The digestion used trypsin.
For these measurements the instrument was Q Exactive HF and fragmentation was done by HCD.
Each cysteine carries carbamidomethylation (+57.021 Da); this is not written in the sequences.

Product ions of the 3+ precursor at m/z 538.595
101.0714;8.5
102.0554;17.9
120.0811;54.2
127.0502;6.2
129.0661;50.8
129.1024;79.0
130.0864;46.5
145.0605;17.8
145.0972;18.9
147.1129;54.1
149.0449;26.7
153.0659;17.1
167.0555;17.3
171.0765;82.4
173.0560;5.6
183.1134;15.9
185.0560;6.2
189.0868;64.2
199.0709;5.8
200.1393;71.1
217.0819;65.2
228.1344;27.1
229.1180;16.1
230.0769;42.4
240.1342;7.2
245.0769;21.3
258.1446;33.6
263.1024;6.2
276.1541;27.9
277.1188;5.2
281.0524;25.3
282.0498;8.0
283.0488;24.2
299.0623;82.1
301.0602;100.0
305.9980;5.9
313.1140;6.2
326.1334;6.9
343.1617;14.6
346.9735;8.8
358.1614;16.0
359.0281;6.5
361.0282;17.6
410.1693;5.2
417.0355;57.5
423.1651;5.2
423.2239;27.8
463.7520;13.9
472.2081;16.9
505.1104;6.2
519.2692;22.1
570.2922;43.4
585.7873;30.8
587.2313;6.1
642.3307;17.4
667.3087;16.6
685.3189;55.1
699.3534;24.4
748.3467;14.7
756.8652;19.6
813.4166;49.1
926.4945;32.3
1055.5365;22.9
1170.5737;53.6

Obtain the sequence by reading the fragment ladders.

The neutral mass of the precursor (m/z 538.595, 3+) is 1612.763 Da.

y series from the C-terminal end, starting value H2O + H+ (19.018):
y1 147.1129: +128.0951 = K
y2 276.1541: +129.0412 = E
y3 423.2239: +147.0698 = F
y4 570.2922: +147.0683 = F
y5 685.3189: +115.0267 = D
y6 813.4166: +128.0977 = K
y7 926.4945: +113.0779 = L/I
y8 1055.5365: +129.0420 = E
y9 1170.5737: +115.0372 = D
From: last y ion; to: whole peptide (MH+); difference: 443.20 = a stretch that the mass alone does not identify

Combined: <443.20>DELKDFFEK. These steps give only the mass of each gap. L is written for L/I.

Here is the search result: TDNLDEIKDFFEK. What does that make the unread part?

TDNL accounts for the 443.20 gap (calc. 443.202).
The peptide's calculated mass is 1612.762 Da.

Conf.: secure
Fragment assignments: 102.0554 (imm E) | 120.0811 (imm F) | 129.1024 (y1-H2O) | 130.0864 (y1-NH3) | 147.1129 (y1) | 189.0868 (a2) | 199.0709 (b2-H2O) | 200.1393 (internal-NL-CO) | 217.0819 (b2) | 228.1344 (internal-NL) | 229.1180 (internal-LD) | 230.0769 (internal-DN) | 245.0769 (internal-DE) | 258.1446 (y2-H2O) | 263.1024 (internal-DF) | 276.1541 (y2) | 277.1188 (internal-FE) | 313.1140 (b3-H2O) | 343.1617 (y5 2+) | 358.1614 (internal-LDE) | 410.1693 (internal-DFF) | 423.2239 (y3) | 463.7520 (y7 2+) | 519.2692 (y8-H2O 2+) | 570.2922 (y4) | 585.7873 (y9 2+) | 642.3307 (y10 2+) | 667.3087 (y5-H2O) | 685.3189 (y5) | 699.3534 (y11 2+) | 748.3467 (y12-NH3 2+) | 756.8652 (y12 2+) | 813.4166 (y6) | 926.4945 (y7) | 1055.5365 (y8) | 1170.5737 (y9)